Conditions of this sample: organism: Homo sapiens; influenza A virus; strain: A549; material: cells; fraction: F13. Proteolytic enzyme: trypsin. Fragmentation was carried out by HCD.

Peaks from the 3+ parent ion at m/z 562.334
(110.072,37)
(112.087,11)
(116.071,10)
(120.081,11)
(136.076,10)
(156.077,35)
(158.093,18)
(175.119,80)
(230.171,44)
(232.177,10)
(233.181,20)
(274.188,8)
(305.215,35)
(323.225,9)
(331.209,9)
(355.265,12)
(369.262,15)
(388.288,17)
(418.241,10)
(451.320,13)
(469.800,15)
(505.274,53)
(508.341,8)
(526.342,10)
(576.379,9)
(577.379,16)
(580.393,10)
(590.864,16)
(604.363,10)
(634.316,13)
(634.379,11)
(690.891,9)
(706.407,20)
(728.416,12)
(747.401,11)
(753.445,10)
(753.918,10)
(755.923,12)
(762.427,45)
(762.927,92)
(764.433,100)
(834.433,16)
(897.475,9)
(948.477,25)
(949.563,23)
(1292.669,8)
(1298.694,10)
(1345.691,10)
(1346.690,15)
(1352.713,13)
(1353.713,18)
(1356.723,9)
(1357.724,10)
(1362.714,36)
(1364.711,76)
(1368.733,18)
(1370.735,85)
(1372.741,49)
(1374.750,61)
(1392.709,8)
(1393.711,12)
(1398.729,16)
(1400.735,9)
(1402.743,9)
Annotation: 175.119 is y1; 274.188 is y2; 331.209 is y3; 418.241 is y4; 505.274 is y5; 634.316 is y6; 747.401 is y7; 834.433 is y8; 948.477 is y9; 369.262 is b1++; 469.800 is b3++; 526.342 is b4++; 590.864 is b5++; 634.379 is b6++; 706.407 is b8++; 158.093 is y1-NH3; 112.087 is immonium R-NH3; 305.215 is whole tag
Proposed peptide: (+304.21)-K(+304.21)NSLESSGVR - 99%
Mods: a TMTpro tag on the N-terminus and a TMTpro tag on K1 | Molecular formula: C59[13C]14H127N17[15N]4O23 | Calculated mass: 1683.9765 Da | Explained intensity: 26% | Backbone bonds with an ion: 9 of 9 | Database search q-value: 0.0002 | Source protein: Proteasome adapter and scaffold protein ECM29 (ECPAS, Q5VYK3) | Position in protein: 1664-1673 | Protein's organism: Homo sapiens